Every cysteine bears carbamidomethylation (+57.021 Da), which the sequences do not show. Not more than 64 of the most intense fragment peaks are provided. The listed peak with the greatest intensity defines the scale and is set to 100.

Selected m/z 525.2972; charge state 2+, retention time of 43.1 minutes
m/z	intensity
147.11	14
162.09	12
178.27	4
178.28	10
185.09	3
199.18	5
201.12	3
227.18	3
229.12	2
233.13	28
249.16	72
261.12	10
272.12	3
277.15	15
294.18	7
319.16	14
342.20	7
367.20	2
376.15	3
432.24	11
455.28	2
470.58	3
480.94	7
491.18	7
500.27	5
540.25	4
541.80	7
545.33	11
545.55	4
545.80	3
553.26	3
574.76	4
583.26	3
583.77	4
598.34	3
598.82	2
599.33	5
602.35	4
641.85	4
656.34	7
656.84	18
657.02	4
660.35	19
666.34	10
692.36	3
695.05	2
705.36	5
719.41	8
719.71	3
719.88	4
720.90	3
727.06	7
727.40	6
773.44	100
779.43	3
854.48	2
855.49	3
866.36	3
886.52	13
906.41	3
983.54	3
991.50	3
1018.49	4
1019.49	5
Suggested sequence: YILDIIGDK
Confidence in the match: very high, 99%
Mods: none; Formula: C49H80N10O15; Bond coverage: 7 of 8; Residues whose order the peaks leave open: G7-D8
Fragment ions:
y7	773.44
a2	249.16
y6	660.35
b2	277.15
y3	319.16
y1	147.11
y8	886.52
y5	545.33
y4	432.24
int(ILD)	342.20
int(IL-CO)	199.18
int(LD-CO)	201.12
int(IL)	227.18
int(ILDI)	455.28
int(LD)	229.12

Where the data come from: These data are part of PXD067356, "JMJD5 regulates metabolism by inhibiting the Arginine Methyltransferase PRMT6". Species in the dataset: Homo sapiens and Mus musculus. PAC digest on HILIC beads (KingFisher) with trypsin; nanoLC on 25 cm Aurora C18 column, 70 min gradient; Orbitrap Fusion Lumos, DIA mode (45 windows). Conditions of this sample: genotype: JMJD5 catalytically dead mutant. The digestion used trypsin. Fragmentation by HCD; spectra measured on Orbitrap Fusion Lumos.